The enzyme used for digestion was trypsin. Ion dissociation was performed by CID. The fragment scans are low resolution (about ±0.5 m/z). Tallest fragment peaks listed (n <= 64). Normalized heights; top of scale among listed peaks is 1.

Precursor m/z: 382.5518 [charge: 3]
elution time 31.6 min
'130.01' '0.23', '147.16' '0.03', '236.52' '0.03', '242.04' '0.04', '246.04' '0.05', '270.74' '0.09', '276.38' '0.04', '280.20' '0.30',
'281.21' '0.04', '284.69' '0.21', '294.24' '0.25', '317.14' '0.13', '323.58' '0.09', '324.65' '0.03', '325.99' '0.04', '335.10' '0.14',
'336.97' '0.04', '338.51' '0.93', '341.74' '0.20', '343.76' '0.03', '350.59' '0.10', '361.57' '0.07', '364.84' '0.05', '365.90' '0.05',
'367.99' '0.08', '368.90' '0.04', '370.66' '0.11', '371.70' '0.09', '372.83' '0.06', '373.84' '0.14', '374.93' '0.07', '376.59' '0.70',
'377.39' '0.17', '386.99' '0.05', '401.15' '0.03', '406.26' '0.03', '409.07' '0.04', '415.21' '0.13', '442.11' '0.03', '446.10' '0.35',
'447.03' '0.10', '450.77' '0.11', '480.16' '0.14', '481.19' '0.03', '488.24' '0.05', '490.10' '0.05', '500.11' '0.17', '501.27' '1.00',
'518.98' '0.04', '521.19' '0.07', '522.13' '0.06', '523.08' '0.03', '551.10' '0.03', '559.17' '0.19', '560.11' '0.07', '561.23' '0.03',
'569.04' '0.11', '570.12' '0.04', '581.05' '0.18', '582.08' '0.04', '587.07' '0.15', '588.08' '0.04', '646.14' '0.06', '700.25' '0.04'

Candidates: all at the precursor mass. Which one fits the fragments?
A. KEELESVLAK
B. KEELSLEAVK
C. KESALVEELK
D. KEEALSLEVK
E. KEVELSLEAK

B, i.e. KEELSLEAVK. Matched b and y ions: 6 for A, 17 for B, 5 for C, 8 for D and 4 for E.

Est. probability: 99%
Assigned peaks: 376.59 (prec-H2O^3+), 446.10 (y4), 280.20 (y5^2+), 294.24 (b5^2+), 130.01 (y1-NH3 or b2^2+), 341.74 (b6-H2O^2+), 559.17 (y5), 500.11 (b4 or b9^2+), 587.07 (b5), 415.21 (b7^2+), 317.14 (y3), 450.77 (b8^2+), 447.03 (y4 13C), 350.59 (b6^2+), 323.58 (y6^2+), 560.11 (y5 13C), 246.04 (y2), 386.99 (b3), 588.08 (b5 13C), 700.25 (b6)